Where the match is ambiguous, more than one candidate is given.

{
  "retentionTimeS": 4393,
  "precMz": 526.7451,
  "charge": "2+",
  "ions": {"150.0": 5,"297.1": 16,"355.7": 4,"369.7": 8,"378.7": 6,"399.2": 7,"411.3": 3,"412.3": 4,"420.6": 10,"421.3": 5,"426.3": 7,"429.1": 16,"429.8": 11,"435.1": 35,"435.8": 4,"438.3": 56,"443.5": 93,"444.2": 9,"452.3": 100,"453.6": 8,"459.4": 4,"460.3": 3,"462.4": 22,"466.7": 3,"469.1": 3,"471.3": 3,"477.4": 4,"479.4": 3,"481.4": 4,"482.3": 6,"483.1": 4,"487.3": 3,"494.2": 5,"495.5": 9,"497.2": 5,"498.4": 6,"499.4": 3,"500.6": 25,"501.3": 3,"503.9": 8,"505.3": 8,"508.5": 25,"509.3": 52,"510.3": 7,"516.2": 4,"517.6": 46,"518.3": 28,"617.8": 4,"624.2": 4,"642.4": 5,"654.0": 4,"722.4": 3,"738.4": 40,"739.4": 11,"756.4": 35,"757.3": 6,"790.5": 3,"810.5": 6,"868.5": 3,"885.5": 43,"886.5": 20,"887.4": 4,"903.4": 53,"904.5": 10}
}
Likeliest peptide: ELRENNFM (almost certain)
Chemical formula: C44H69N13O15S | Theoretical neutral mass: 1051.4757 Da | Cleavages seen: 6 of 7 | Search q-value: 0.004 | Precursor neutral mass: 1051.476 Da
Assigned peaks: y1 at 150.0 | y2 at 297.1 | y3 at 411.3 | y6 at 810.5 | y7++ at 462.4 | b3 at 399.2 | b5 at 642.4 | b6 at 756.4 | b7 at 903.4 | b7++ at 452.3 | b5-H2O at 624.2 | b6-H2O at 738.4 | b7-H2O at 885.5 | precursor-H2O++ at 517.6 | b6 M+1 at 757.3 | b7-H2O M+1 at 886.5 | b7 M+1 at 904.5

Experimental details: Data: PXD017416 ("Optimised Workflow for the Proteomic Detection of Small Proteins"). Sample conditions: organism: Bacillus subtilis; strain: 168 trp+; material: cells; extract: Arg-C digest; method: LTQ Orbitrap Elite, CID. MS2 fragmentation method: CID. MS2 resolution: low (0.5 m/z tolerance).